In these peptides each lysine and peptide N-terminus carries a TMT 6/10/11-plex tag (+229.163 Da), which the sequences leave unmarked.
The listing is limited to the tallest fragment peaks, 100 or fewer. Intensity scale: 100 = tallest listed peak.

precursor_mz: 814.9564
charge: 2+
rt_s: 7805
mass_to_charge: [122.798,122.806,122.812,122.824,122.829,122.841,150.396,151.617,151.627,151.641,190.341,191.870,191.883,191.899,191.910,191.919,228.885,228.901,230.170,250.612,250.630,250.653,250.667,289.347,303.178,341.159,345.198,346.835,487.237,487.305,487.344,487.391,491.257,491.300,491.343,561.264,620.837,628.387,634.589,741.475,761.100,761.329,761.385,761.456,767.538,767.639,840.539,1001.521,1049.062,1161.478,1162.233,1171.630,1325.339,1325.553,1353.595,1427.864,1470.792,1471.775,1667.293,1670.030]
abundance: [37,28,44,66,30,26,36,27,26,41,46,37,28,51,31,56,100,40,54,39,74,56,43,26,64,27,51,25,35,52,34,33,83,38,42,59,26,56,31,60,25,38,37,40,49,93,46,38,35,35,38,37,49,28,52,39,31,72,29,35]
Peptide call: DLGLLVIDEEQR (confident, 99%)
Modified residues: only the fixed ones
Molecular formula: C68[13C]4H122N17[15N]O24
Theoretical neutral mass: 1627.8984 Da
Intensity explained: 20%
Backbone bonds with an ion: 7 of 11
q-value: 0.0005
Taxon: Lacticaseibacillus rhamnosus
Neutral mass: 1627.898 Da
Interpreted peaks: whole tag = 230.170, y2 = 303.178, b1 = 345.198, a3 = 487.305, y4 = 561.264, b4 = 628.387, b5 = 741.475, b6 = 840.539, y8 = 1001.521, y10 = 1171.630

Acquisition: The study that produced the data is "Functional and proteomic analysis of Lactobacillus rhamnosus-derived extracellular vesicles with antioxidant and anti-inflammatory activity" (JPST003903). This sample is of Lacticaseibacillus rhamnosus origin. Proteins were cut into peptides with trypsin. Fragmentation method: HCD.